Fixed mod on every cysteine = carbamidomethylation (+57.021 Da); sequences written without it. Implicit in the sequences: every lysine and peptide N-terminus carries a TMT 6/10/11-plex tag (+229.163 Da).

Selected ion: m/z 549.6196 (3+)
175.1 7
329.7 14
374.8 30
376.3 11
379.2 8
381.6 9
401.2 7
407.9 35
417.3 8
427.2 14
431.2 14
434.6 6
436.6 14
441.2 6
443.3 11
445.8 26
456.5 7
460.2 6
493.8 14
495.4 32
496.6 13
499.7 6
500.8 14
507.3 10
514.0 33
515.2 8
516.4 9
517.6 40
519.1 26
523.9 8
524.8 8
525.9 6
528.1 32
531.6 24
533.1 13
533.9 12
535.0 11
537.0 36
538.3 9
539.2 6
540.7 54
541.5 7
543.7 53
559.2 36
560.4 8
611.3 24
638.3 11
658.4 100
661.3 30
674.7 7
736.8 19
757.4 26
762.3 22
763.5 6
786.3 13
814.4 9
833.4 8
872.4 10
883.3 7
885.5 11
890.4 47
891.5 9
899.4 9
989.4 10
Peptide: NSQVVGATFSHDR (99%)
PTMs: only the fixed ones | Chemical formula: C67[13C]4H112N21[15N]O23 | Mass error: -0.3 ppm | Share of listed intensity explained: 55% | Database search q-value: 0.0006 | Protein match: Protein kinase domain-containing protein (PAPYR_478, A0ABQ8UTN7) | Position in protein: 268-280 | Organism: Paratrimastix pyriformis | Order not fixed by the main ion series: N1-S2, H11-D12
Assignments: y1 = 175.1, y3 = 427.2, y4 = 514.0, y5 = 661.3, y6 = 762.3, y6++ = 381.6, y7 = 833.4, y7++ = 417.3, y8 = 890.4, y8++ = 445.8, y9 = 989.4, y9++ = 495.4, b2 = 431.2, b3 = 559.2, b4 = 658.4, b5 = 757.4, b6 = 814.4, b6++ = 407.9, b7 = 885.5, b7++ = 443.3, b8++ = 493.8, b10++ = 611.3, b12++ = 736.8, precursor-H2O+++ = 543.7, y4 isotope = 515.2, b3 isotope = 560.4, y8 isotope = 891.5

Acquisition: Species sampled: Paratrimastix pyriformis. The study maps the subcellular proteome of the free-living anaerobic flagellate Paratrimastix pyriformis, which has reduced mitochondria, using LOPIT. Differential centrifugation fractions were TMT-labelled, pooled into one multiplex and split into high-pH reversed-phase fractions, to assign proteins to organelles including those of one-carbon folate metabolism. Recorded for this sample: material: cells; tmt channels: differential centrifugation subcellular fractions (LOPIT). The proteins had been digested by trypsin. Fragmentation by CID; spectra measured on Orbitrap Fusion. Fragments were measured at unit resolution, so match them within 0.5 m/z.